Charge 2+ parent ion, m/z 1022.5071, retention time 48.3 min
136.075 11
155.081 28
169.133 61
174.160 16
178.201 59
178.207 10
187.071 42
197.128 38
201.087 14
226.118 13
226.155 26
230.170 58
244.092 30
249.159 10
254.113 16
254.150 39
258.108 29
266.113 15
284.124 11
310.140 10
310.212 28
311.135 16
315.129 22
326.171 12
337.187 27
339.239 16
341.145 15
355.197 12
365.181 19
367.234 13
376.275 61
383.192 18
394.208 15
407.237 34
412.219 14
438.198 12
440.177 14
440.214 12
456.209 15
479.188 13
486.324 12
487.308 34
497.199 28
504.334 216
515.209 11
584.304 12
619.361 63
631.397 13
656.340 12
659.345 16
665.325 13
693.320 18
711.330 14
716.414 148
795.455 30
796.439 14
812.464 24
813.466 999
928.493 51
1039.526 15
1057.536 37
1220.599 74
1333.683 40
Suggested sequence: EAAGEGPVLYEDPPDQK(+229.16) - confident
Monoisotopic mass: 2043.0000 Da
Mass error: -0.2 ppm
Intensity explained: 85%
Bond coverage: 11 of 16
Precursor neutral mass: 2043.000 Da
Order not shown by the fragments: E1-A2, A3-G6, P7-V8
What each peak is: {"136.075": "immonium Y", "155.081": "int(GP)", "169.133": "int(PV-CO)", "187.071": "int(GE)", "197.128": "int(PV)", "201.087": "b2", "230.170": "intact tag", "244.092": "int(DQ)", "254.113": "b3-H2O", "254.150": "int(GPV)", "258.108": "int(AGE)", "266.113": "int(EGP-H2O)", "284.124": "int(EGP)", "310.140": "int(DPP)", "310.212": "int(PVL)", "311.135": "b4-H2O", "315.129": "int(AGEG)", "341.145": "int(PDQ)", "367.234": "int(GPVL)", "376.275": "y1", "383.192": "int(EGPV)", "438.198": "int(PPDQ)", "440.177": "b5-H2O", "486.324": "y2-H2O", "487.308": "y2-NH3", "497.199": "b6-H2O", "504.334": "y2", "515.209": "b6", "619.361": "y3", "693.320": "b8-H2O", "711.330": "b8", "716.414": "y4", "795.455": "y5-H2O", "796.439": "y5-NH3", "813.466": "y5", "928.493": "y6", "1039.526": "y7-H2O", "1057.536": "y7", "1220.599": "y8", "1333.683": "y9"}

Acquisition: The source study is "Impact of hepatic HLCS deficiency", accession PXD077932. Origin (species): Mus musculus. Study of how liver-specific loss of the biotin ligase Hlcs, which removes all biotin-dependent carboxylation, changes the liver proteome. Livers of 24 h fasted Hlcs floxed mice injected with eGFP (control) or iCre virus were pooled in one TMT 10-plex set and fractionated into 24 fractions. The protease here was trypsin. Mass spectrometer: Orbitrap Fusion Lumos. Fragmentation method: HCD.